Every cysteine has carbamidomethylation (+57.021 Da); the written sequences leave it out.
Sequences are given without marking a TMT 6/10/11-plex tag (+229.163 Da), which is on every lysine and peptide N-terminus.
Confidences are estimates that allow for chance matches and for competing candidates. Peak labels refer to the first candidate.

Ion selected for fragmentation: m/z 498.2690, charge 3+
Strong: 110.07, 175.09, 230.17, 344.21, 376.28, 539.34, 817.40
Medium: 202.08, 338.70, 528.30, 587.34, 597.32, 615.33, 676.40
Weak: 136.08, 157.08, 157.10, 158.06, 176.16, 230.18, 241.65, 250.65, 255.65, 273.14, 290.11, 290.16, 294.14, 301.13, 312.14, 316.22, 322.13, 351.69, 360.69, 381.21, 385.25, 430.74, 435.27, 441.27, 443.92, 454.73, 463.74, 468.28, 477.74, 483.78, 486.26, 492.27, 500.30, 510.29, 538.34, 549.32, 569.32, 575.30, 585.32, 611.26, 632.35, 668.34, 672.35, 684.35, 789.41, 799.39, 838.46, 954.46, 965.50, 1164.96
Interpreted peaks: 376.28 [y1 +K], 539.34 [y2 +Y], 676.40 [y3 +H], 338.70 [y3 2+], 965.50 [y5 +SW[Oxidation]], 575.30 [y7 2+ +PS], 344.21 [b1 +N], 441.27 [b2 +P], 528.30 [b3 +S], 615.33 [b4 +S], 817.40 [b5 +W[Oxidation]], 954.46 [b6 +H], 477.74 [b6 2+], 510.29 [b3-H2O], 597.32 [b4-H2O], 799.39 [b5-H2O], 316.22 [a1], 500.30 [a3], 587.34 [a4], 789.41 [a5], 492.27 [parent-H2O 3+], 273.14 [HY-CO internal], 290.11 [SW[Oxidation] internal], 301.13 [HY internal], 611.26 [PSSW[Oxidation]H internal], 110.07 [imm H], 136.08 [imm Y], 230.17 [tag ion]
Top hit: NPSSW[Oxidation]HYK
Match confidence: 0.90
Modified residues: oxidation on W5 | Formula: C63[13C]8H103N15[15N]2O18 | Theoretical neutral mass: 1491.7876 Da | Error: -1.6 ppm | Bond coverage: 7 of 7 | Neutral mass: 1491.785 Da | Order not shown by the fragments: none

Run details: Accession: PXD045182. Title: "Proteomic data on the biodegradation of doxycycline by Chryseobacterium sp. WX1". Sample source (organism): Chryseobacterium sp. P567. Experimental condition: strain: WX1; material: cells; time: 24 h; medium: doxycycline degradation medium. Proteins were subjected to digestion with trypsin. Mass spectrometer: Orbitrap Exploris 480. Fragmentation method: HCD.